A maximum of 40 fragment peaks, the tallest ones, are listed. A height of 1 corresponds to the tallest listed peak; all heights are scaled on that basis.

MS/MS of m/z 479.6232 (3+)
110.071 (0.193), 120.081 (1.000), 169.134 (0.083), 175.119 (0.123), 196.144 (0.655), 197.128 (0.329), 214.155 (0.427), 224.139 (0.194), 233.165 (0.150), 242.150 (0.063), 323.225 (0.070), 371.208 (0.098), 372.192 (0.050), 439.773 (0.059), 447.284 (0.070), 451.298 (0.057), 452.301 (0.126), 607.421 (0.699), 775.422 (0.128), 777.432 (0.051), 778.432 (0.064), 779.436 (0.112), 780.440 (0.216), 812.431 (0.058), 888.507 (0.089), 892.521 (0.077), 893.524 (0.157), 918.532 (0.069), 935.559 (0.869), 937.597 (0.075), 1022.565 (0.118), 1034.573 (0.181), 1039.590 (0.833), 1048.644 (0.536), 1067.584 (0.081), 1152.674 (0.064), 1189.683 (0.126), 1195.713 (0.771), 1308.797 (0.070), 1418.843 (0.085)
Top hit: QIFLGGVDK(+304.21)R, probability 99%
Formula: C59[13C]7H110N16[15N]2O17; Error: +0.4 ppm; Intensity explained: 55%; Observed mass: 1435.848 Da; Order not fixed by the main ion series: G6-D8
Annotation: immonium F (120.08) | y6 (935.56) | y8 (1195.71) | y2 (607.42) | y7 (1048.64) | a2 (214.16) | b2-H2O (224.14) | y1 (175.12) | b3-H2O (371.21) | y9 (1308.80) | y6-NH3 (918.53) | b2 (242.15) | y5++ (439.77) | b8-H2O (812.43) | b3-NH3 (372.19)

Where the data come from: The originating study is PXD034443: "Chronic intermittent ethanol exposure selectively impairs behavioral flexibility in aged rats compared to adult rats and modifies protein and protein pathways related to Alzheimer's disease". Species sampled: Rattus norvegicus. Recorded for this sample: material: hippocampus; time: young adult (8 weeks old at start); tmt mix: ethanol gavage and water gavage rats; fraction: 6. The sample was digested using trypsin. Spectra from Q Exactive HF.